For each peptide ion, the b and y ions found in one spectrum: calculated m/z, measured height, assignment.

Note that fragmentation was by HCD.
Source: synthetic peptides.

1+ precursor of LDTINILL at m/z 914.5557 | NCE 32
229.118 / 26 (b2)
245.186 / 23 (y2)
330.166 / 61 (b3)
443.250 / 26 (b4)
557.293 / 100 (b5)
670.377 / 65 (b6)

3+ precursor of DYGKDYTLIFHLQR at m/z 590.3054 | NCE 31
175.119 / 16 (y1)
277.164 / 44 (y4^2)
279.098 / 17 (b2)
303.178 / 16 (y2)
336.119 / 3 (b3)
350.698 / 42 (y5^2)
407.240 / 17 (y6^2)
416.262 / 49 (y3)
422.180 / 2 (b7^2)
463.782 / 6 (y7^2)
464.214 / 7 (b4)
478.722 / 2 (b8^2)
514.306 / 8 (y8^2)
553.320 / 79 (y4)
579.241 / 6 (b5)
595.838 / 12 (y9^2)
653.351 / 31 (y10^2)
677.327 / 4 (b11^2)
700.389 / 100 (y5)
717.399 / 11 (y11^2)
742.304 / 5 (b6)
745.909 / 42 (y12^2)
813.473 / 30 (y6)
827.441 / 1 (y13^2)
843.352 / 15 (b7)
926.557 / 9 (y7)
956.436 / 22 (b8)
1027.605 / 5 (y8)
1069.520 / 6 (b9)
1190.668 / 3 (y9)
1216.589 / 3 (b10)
1305.695 / 2 (y10)

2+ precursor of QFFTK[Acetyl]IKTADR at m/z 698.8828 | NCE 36
175.119 / 84 (y1)
276.134 / 23 (b2)
290.146 / 6 (y2)
361.183 / 16 (y3)
423.203 / 18 (b3)
437.261 / 21 (y7^2)
462.231 / 55 (y4)
487.785 / 28 (y8^2)
561.319 / 18 (y9^2)
590.326 / 100 (y5)
634.854 / 6 (y10^2)
703.410 / 87 (y6)
873.515 / 60 (y7)
974.563 / 81 (y8)
1121.631 / 94 (y9)
1268.700 / 6 (y10)

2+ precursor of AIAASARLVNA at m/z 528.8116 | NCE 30
185.128 / 54 (b2)
204.098 / 17 (y2)
256.166 / 29 (b3)
303.166 / 2 (y3)
321.190 / 2 (b7^2)
327.203 / 5 (b4)
414.235 / 2 (b5)
572.352 / 4 (y5)
641.373 / 6 (b7)
643.389 / 10 (y6)
730.421 / 37 (y7)
754.457 / 6 (b8)
801.458 / 35 (y8)
853.525 / 18 (b9)
872.495 / 100 (y9)

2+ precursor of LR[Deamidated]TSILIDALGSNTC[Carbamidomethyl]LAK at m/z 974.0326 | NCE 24
147.113 / 8 (y1)
218.150 / 11 (y2)
271.176 / 37 (b2)
331.234 / 5 (y3)
372.224 / 18 (b3)
459.256 / 10 (b4)
491.265 / 9 (y4)
572.340 / 18 (b5)
592.312 / 7 (y5)
685.424 / 15 (b6)
706.355 / 13 (y6)
793.387 / 25 (y7)
798.508 / 13 (b7)
838.948 / 2 (y16^2)
850.409 / 100 (y8)
913.535 / 10 (b8)
917.491 / 2 (y17^2)
963.493 / 38 (y9)
984.572 / 16 (b9)
1034.530 / 35 (y10)
1097.656 / 17 (b10)
1149.557 / 88 (y11)
1154.678 / 3 (b11)
1262.641 / 64 (y12)
1375.725 / 72 (y13)
1456.801 / 2 (b14)
1488.809 / 7 (y14)
1575.841 / 13 (y15)
1676.889 / 27 (y16)

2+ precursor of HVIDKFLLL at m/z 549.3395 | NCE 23
237.135 / 60 (b2)
245.186 / 20 (y2)
427.250 / 20 (b7^2)
483.792 / 100 (b8^2)
853.493 / 20 (b7)
861.544 / 60 (y7)
960.613 / 10 (y8)

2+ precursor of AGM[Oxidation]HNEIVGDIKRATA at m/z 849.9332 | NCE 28
276.101 / 4 (b3)
413.160 / 26 (b4)
418.241 / 28 (y4)
463.213 / 13 (b9^2)
527.203 / 28 (b5)
546.336 / 17 (y5)
643.857 / 6 (y12^2)
656.246 / 40 (b6)
659.420 / 65 (y6)
712.386 / 84 (y13^2)
719.367 / 22 (b13^2)
754.886 / 29 (b14^2)
769.330 / 48 (b7)
774.447 / 13 (y7)
785.904 / 28 (y14^2)
805.409 / 51 (b15^2)
814.415 / 36 (y15^2)
831.468 / 100 (y8)
868.398 / 40 (b8)
930.537 / 92 (y9)
1040.447 / 24 (b10)
1043.621 / 52 (y10)
1153.531 / 10 (b11)
1172.663 / 40 (y11)
1281.626 / 5 (b12)
1286.706 / 52 (y12)
1423.765 / 9 (y13)